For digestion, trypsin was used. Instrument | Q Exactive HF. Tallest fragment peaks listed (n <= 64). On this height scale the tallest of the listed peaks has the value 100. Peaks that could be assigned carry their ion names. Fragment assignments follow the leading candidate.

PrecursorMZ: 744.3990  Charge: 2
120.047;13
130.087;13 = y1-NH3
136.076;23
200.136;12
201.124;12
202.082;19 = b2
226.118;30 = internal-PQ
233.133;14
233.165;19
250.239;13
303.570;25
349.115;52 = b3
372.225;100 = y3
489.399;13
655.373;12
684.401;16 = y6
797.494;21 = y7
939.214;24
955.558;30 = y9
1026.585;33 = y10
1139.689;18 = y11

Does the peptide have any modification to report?
Yes, report oxidation on M3.

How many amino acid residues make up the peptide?
The peptide is 14 residues long.

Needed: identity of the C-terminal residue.
Lysine (K)

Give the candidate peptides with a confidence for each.
SNM[+15.9949]IASALAQIPQK [0.99]

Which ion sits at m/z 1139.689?
Assignment for m/z 1139.689: y11, i.e. the last 11 residues (IASALAQIPQK), charge 1+.